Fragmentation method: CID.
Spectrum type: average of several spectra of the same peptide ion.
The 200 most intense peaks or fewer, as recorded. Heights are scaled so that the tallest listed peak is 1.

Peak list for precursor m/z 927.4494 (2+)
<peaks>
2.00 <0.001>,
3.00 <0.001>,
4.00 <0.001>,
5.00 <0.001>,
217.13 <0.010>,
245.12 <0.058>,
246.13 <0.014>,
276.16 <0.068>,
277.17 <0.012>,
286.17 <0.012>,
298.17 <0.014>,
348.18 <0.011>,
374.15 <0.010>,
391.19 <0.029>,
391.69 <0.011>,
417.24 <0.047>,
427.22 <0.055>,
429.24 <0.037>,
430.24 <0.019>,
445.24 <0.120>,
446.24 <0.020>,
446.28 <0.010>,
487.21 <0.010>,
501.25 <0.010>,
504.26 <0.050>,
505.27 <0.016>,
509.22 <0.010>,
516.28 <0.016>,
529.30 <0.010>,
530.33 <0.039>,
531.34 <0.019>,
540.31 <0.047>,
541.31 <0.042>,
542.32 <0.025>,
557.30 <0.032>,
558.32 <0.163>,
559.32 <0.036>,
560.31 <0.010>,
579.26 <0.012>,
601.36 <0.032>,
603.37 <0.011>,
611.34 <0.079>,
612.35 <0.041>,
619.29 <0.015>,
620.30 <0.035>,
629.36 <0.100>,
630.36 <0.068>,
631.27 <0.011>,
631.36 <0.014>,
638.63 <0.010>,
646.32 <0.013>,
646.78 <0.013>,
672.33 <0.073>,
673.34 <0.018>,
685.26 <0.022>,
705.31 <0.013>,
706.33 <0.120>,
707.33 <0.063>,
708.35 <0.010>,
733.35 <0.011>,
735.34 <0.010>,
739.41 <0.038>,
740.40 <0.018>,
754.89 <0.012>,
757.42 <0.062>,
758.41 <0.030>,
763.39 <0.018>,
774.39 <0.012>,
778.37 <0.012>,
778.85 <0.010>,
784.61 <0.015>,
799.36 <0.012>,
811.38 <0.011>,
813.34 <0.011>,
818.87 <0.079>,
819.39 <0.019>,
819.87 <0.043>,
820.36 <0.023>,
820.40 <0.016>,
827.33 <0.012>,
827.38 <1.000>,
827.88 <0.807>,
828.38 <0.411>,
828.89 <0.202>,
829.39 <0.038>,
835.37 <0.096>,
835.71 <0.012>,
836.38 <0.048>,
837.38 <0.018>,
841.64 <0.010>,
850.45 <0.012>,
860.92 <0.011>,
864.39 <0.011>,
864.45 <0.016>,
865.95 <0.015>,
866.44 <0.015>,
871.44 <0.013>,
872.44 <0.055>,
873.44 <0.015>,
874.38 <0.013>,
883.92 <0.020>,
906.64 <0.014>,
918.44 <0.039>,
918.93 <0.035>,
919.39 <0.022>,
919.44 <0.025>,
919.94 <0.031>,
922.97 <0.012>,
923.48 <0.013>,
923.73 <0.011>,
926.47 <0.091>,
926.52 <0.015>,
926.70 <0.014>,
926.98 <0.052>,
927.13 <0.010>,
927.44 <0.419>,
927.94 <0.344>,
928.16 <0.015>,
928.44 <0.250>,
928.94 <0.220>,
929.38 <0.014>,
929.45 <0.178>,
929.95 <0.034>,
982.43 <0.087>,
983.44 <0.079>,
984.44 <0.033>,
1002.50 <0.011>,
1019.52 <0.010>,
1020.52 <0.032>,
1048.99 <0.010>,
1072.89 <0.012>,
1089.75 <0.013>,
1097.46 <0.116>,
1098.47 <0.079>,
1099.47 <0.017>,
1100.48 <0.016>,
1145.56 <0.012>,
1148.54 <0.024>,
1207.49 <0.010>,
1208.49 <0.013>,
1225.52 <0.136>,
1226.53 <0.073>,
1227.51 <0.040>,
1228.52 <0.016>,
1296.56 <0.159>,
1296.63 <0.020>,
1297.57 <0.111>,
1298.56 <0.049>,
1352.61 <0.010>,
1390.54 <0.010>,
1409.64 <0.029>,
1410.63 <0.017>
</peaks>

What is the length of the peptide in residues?
16 residues long.

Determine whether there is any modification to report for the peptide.
No modifications to list.

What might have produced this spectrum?
SLPFLAQDFESDIDTR (99%)

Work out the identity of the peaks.
827.38 is y14 2+ | 827.88 is y14 2+ isotope | 927.44 is p 2+ | 828.38 is y14 2+ 2nd isotope | 927.94 is p 2+ isotope | 928.44 is p 2+ 2nd isotope | 928.94 is p 2+ 3rd isotope | 828.89 is y14 2+ 3rd isotope | 558.32 is b5 | 1296.56 is y11 | 1225.52 is y10 | 445.24 is b4 | 706.33 is y6 | 1097.46 is y9 | 1297.57 is y11 isotope | 629.36 is b6 | 835.37 is y7 | 982.43 is y8 | 983.44 is y8 isotope | 1098.47 is y9 isotope | 611.34 is b6-H2O | 818.87 is y14-NH3 2+ | 1226.53 is y10 isotope | 672.33 is internal-PFLAQD | 630.36 is b6 isotope | 276.16 is y2 | 707.33 is y6 isotope | 757.42 is b7 | 245.12 is internal-PF | 872.44 is b8 | 427.22 is b4-H2O | 504.26 is y4 | 1298.56 is y11 2nd isotope | 836.38 is y7 isotope | 540.31 is b5-H2O | 417.24 is a4 | 612.35 is b6-H2O isotope | 530.33 is a5 | 918.44 is p-H2O 2+ | 739.41 is b7-H2O | 429.24 is internal-PFLA | 559.32 is b5 isotope | 918.93 is p-NH3 2+ | 984.44 is y8 2nd isotope | 557.30 is internal-PFLAQ | 601.36 is a6 | 919.94 is p-NH3 2+ 2nd isotope | 758.41 is b7 isotope | 1409.64 is y12 | 391.19 is y3 | 919.44 is p-NH3 2+ isotope | 1148.54 is b10 | 446.24 is b4 isotope | 883.92 is y15 2+ | 430.24 is internal-PFLA isotope | 531.34 is a5 isotope | 673.34 is internal-PFLAQD isotope | 740.40 is b7-NH3 | 837.38 is y7 2nd isotope | 1410.63 is y12 isotope | 1099.47 is y9 2nd isotope | 1100.48 is y9 3rd isotope | 505.27 is y4 isotope | 873.44 is b8 isotope | 619.29 is y5 | 298.17 is b3 | 246.13 is internal-PF isotope | 631.36 is b6 2nd isotope | 705.31 is y12 2+ | 1208.49 is y10-NH3 | 277.17 is y2 isotope | 1002.50 is b9-NH3 | 217.13 is internal-PF-CO | 1207.49 is y10-H2O | 778.85 is y13 2+ | 374.15 is y3-NH3 | 1019.52 is b9

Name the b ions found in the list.
b3, b4, b5, b6, b7, b8, b9 and b10.

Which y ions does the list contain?
y2, y3, y4, y5, y6, y7, y8, y9, y10, y11, y12, y13, y14 and y15.

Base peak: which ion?
m/z 827.38 is due to y14 2+, that is, the last 14 residues (PFLAQDFESDIDTR), charge 2+.

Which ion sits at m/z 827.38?
The ion observed at m/z 827.38 is y14 2+. It represents the last 14 residues (PFLAQDFESDIDTR), charge 2+.